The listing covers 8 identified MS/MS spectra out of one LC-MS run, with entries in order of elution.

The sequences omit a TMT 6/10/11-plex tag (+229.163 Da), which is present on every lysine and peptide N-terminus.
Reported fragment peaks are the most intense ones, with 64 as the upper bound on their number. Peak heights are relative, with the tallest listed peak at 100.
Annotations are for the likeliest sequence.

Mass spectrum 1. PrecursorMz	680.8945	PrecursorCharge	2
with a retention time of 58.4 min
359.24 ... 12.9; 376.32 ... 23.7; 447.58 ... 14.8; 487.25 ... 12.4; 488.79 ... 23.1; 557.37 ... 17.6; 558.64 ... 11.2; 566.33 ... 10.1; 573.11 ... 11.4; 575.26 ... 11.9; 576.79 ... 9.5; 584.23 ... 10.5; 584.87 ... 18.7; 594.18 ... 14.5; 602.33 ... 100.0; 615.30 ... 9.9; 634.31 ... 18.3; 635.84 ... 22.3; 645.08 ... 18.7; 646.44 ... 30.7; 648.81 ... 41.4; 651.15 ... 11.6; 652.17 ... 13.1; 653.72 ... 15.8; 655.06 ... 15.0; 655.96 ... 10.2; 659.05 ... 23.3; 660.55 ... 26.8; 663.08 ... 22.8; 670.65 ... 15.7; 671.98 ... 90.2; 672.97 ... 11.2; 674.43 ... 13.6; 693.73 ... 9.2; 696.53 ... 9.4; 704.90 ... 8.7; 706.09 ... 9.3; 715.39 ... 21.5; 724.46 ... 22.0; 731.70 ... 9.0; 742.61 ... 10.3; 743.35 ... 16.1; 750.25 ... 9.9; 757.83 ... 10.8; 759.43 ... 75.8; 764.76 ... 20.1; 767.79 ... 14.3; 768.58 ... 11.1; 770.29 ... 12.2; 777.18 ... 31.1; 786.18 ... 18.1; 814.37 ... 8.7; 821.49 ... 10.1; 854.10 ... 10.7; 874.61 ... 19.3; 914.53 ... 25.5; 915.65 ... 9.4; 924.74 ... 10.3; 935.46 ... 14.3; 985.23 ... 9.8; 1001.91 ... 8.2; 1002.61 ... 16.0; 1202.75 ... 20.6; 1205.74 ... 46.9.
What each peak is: 376.32 y1, 575.26 y3, 646.44 y4, 759.43 y5, 874.61 y6, 1002.61 y7, 359.24 b1, 487.25 b2, 602.33 b3, 715.39 b4, 914.53 b6, 557.37 y3-H2O, 584.23 b3-H2O, 671.98 p-H2O^2, 915.65 b6 isotope
Sequence: EQDIAQAK (99%)
Precursor neutral mass: 1359.774 Da
Stretches of unproven order: none

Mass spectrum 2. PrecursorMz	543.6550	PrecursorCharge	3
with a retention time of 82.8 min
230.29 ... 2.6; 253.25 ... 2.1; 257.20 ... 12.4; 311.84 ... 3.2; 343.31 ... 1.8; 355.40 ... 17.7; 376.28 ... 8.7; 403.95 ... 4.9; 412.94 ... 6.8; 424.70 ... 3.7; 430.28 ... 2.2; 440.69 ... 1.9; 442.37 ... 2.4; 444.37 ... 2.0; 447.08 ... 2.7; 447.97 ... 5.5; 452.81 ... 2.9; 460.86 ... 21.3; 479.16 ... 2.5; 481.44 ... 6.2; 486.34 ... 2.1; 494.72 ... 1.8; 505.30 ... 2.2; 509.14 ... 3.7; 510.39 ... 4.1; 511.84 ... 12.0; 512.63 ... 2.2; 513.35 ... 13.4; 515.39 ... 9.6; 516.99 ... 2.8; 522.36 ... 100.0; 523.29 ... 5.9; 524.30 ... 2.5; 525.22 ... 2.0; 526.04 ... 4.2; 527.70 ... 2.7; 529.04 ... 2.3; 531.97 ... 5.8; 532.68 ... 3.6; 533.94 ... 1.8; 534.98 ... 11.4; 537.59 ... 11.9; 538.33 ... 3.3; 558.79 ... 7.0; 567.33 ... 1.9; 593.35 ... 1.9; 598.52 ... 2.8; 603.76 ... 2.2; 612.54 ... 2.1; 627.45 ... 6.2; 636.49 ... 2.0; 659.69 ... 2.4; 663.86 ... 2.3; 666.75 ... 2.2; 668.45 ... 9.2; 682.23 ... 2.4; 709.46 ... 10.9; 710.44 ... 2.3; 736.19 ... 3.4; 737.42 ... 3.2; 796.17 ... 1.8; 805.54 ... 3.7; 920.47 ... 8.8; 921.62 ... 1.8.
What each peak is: 376.28 y1, 513.35 y2, 257.20 y2^2, 612.54 y3, 709.46 y4, 355.40 y4^2, 481.44 y6^2, 343.31 b1, 442.37 b2, 668.45 b4, 805.54 b5, 920.47 b6, 460.86 b6^2, 558.79 b8^2, 627.45 b9^2, 522.36 b3-NH3, 523.29 b3-NH3 isotope, 710.44 y4 isotope, 921.62 b6 isotope
Sequence: LVPEHDPVHK (99%)
Precursor neutral mass: 1627.943 Da
Stretches of unproven order: P3-E4

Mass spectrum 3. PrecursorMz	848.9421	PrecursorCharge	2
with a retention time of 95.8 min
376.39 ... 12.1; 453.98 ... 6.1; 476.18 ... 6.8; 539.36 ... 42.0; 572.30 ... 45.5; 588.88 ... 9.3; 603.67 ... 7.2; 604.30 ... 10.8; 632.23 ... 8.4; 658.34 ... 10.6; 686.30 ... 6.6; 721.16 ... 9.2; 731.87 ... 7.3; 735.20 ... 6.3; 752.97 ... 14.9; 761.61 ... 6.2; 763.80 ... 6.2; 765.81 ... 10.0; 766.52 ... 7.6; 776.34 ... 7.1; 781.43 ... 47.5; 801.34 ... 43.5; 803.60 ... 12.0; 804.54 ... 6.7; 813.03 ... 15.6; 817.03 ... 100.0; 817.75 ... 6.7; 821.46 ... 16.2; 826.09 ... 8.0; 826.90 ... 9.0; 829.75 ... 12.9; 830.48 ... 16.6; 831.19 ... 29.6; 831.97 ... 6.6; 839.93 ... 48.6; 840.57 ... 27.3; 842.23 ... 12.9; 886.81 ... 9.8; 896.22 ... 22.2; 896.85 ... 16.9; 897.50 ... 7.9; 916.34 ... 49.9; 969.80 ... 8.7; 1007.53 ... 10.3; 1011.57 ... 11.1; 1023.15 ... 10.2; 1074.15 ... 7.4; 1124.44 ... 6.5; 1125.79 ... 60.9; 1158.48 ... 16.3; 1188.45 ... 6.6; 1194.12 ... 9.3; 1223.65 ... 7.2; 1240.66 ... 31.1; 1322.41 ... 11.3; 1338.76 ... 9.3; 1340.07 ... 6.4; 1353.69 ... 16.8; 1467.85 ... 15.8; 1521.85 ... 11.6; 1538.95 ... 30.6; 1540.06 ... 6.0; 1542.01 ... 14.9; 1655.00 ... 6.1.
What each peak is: 376.39 y1, 539.36 y2, 781.43 y4, 1011.57 y6, 1125.79 y7, 1240.66 y8, 1353.69 y9, 572.30 b3, 686.30 b4, 801.34 b5, 916.34 b6, 1158.48 b8, 1223.65 y8-NH3, 658.34 a4, 839.93 p-H2O^2
Sequence: NLDNDDIEYK (99%)
Precursor neutral mass: 1695.870 Da
Stretches of unproven order: I7-E8

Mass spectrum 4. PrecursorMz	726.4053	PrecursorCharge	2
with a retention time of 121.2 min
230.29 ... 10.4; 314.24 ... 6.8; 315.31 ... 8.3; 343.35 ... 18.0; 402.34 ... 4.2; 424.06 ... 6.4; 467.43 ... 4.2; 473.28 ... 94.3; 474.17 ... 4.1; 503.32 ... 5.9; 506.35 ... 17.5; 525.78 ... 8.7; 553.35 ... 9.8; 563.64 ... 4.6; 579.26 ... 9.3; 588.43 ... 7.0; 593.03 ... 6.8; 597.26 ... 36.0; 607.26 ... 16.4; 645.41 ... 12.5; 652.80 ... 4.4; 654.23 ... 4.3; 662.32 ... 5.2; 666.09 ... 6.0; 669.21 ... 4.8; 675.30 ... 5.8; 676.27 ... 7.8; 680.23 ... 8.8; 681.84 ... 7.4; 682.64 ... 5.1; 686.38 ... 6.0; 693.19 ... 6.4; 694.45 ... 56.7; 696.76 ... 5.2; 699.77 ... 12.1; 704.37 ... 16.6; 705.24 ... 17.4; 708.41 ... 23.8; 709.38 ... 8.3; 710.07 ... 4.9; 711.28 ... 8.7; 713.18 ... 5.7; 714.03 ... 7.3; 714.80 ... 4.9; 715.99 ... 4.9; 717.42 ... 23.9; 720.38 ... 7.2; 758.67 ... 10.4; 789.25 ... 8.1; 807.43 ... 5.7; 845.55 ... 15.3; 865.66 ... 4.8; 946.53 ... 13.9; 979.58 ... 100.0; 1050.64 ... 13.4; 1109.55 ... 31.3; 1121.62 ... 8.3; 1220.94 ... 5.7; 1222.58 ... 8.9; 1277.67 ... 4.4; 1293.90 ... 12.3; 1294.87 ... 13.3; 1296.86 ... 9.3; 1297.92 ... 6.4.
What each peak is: 402.34 y4, 473.28 y5, 588.43 y6, 645.41 y7, 845.55 y9, 946.53 y10, 1109.55 y11, 343.35 b1, 506.35 b2, 694.45 b4, 807.43 b5, 979.58 b7, 1050.64 b8, 1121.62 b9, 1277.67 b11, 315.31 a1, 717.42 p-H2O^2, 474.17 y5 isotope
Sequence: LYTSLGDAAVGR (99%)
Precursor neutral mass: 1450.796 Da
Stretches of unproven order: V10-G11

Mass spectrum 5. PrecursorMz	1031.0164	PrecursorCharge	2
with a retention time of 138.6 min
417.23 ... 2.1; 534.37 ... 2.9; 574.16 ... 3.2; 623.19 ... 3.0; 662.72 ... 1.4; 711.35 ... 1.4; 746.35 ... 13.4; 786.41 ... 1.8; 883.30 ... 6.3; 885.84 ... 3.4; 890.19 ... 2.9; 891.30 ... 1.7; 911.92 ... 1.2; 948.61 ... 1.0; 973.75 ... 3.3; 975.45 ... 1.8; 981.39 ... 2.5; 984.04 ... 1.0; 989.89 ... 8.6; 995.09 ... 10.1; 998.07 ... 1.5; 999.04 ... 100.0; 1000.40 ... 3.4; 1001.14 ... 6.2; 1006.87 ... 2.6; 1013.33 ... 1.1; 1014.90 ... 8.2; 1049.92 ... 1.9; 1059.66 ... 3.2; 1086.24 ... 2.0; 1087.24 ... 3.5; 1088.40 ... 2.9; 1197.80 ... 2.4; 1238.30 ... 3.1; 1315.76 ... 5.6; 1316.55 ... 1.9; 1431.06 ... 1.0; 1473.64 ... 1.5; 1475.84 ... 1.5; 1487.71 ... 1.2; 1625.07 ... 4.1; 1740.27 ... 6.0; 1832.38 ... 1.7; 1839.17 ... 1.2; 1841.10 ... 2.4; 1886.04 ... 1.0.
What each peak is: 1315.76 y11, 574.16 b4, 746.35 b6, 973.75 b8
Sequence: TSGVGDVQLFGSQYAM[Oxidation]R (90%)
Precursor neutral mass: 2060.018 Da
Stretches of unproven order: T1-V4, G5-D6, V7-Q8, L9-R17

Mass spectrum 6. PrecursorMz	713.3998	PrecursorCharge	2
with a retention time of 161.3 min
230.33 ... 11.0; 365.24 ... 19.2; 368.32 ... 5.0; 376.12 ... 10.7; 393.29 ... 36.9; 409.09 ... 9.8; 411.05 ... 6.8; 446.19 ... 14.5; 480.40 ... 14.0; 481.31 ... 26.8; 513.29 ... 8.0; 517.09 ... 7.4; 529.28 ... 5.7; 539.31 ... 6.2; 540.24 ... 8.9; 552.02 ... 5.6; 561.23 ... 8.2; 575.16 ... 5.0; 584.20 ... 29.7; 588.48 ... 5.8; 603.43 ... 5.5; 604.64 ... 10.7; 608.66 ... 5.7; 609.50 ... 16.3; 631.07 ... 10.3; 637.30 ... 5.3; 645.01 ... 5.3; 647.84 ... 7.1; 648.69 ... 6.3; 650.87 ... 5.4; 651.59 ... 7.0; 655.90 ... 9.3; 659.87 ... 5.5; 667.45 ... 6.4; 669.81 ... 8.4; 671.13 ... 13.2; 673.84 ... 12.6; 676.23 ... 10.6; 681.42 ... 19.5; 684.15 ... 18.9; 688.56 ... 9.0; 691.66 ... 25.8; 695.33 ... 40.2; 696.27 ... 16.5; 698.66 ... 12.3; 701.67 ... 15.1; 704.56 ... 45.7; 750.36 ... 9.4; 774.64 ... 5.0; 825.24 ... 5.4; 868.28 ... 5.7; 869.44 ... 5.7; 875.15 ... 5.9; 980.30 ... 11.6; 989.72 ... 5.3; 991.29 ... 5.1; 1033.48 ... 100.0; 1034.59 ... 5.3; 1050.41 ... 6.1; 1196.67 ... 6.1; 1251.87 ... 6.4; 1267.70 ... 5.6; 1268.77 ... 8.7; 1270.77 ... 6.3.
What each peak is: 446.19 y4, 575.16 y5, 676.23 y6, 1033.48 y9, 393.29 b1, 637.30 b3, 750.36 b4, 980.30 b6, 365.24 a1, 704.56 p-H2O^2, 1034.59 y9 isotope
Sequence: YPFLTESLAR (98%)
Precursor neutral mass: 1424.785 Da
Stretches of unproven order: P2-F3, S7-R10

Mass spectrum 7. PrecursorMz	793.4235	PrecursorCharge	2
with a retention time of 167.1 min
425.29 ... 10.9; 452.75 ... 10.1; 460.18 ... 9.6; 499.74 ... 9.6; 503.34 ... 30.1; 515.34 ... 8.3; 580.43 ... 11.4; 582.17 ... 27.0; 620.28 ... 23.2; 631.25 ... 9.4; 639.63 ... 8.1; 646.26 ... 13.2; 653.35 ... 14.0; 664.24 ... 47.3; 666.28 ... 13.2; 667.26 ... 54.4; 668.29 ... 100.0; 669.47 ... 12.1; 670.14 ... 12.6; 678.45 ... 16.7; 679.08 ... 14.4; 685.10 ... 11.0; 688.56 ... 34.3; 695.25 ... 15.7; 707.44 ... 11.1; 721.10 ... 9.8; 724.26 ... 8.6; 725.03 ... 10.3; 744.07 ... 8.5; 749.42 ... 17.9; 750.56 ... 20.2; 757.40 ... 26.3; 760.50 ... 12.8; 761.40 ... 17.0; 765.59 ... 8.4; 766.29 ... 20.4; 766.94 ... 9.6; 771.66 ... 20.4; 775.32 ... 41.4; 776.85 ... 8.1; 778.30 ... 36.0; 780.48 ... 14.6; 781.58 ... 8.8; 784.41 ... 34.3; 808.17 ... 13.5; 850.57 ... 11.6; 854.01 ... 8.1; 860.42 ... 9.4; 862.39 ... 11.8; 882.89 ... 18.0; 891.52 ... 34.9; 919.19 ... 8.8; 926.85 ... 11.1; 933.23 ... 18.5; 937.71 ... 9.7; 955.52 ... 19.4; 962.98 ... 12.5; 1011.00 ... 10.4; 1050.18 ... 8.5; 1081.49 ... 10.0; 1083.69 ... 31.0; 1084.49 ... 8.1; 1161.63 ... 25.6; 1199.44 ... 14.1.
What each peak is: 425.29 y3, 653.35 y5, 724.26 y6, 1083.69 y9, 503.34 b3, 749.42 b5, 862.39 b6, 1161.63 b9, 784.41 p-H2O^2, 1084.49 y9 isotope
Sequence: ASDVFLAVESYR (90%)
Precursor neutral mass: 1584.832 Da
Stretches of unproven order: A1-D3, V4-F5, V8-E9, S10-R12

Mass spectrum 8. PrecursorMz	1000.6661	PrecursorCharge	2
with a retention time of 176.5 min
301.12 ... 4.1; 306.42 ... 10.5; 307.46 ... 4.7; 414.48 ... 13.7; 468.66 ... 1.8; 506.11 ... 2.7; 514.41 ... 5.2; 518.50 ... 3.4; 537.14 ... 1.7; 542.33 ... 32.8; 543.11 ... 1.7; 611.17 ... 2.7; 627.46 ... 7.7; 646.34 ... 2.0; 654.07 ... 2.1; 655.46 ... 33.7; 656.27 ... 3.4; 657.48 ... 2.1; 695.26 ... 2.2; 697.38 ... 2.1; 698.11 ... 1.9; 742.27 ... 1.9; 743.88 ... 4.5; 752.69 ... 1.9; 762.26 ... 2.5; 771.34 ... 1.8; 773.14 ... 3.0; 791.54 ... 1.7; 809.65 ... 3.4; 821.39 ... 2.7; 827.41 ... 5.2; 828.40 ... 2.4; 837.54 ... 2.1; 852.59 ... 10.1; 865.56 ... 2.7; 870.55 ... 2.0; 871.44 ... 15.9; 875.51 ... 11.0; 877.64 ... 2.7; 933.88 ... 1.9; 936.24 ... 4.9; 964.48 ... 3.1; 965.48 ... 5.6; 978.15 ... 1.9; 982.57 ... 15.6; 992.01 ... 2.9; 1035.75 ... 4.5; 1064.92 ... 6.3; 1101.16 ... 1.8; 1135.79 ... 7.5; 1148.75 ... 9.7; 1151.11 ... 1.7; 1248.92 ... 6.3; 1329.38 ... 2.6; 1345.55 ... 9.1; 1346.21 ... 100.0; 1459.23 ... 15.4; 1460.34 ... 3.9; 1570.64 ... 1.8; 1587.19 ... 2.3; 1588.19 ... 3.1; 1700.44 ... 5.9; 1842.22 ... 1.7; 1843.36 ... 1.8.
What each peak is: 852.59 y8, 1064.92 y10, 1135.79 y11, 1248.92 y12, 1346.21 y13, 1459.23 y14, 1587.19 y15, 301.12 b1, 414.48 b2, 542.33 b3, 655.46 b4, 865.56 b6, 1035.75 b8, 1148.75 b9, 627.46 a4, 837.54 a6, 656.27 b4 isotope, 1460.34 y14 isotope
Sequence: ALQLPIAVLPVAALLLR (99%)
Precursor neutral mass: 1999.318 Da
Stretches of unproven order: P10-R17

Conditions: Proteins were proteolysed with trypsin. These are CID spectra acquired on Orbitrap Fusion Lumos. Fragment m/z values are accurate only to about 0.5.